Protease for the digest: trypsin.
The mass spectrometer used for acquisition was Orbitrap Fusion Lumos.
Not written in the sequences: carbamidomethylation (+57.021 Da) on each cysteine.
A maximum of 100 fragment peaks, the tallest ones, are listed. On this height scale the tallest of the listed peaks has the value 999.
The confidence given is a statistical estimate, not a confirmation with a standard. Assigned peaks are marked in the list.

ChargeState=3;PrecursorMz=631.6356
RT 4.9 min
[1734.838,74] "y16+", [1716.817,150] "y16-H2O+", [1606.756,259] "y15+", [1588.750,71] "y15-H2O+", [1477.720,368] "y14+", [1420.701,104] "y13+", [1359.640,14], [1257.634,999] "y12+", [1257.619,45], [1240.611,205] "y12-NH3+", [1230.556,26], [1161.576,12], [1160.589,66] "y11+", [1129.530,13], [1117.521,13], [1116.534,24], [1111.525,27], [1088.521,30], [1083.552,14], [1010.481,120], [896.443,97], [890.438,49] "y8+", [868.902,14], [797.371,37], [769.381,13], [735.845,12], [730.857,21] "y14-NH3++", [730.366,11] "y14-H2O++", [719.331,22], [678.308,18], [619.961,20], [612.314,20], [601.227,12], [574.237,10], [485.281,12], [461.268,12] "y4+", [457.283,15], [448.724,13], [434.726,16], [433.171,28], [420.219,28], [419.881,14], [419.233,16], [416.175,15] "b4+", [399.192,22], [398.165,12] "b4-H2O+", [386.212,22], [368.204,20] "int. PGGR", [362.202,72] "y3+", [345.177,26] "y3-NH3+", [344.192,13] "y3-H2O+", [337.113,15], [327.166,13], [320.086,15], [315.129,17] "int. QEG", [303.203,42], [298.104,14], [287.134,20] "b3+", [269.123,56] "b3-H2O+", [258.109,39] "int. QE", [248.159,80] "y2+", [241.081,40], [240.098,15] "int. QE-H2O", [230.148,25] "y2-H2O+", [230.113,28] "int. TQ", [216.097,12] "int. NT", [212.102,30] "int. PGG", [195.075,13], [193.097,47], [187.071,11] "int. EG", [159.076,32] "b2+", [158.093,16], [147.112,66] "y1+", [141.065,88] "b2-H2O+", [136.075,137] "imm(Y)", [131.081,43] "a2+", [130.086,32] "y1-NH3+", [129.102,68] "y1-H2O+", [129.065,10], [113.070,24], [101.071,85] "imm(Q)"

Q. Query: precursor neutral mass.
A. Mass (neutral) 1891.885 Da, computed as (m/z − 1.00728) × 3.

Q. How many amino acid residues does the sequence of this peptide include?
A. 18 amino acid residues.

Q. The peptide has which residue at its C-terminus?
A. Lysine [K].

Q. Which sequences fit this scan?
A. GTQEGYPGGRPTCAVNTK
Probability: 99%

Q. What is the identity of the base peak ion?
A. It is y12+ at m/z 1257.634: the last 12 residues (PGGRPTCAVNTK), charge 1+.

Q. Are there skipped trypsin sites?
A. None present.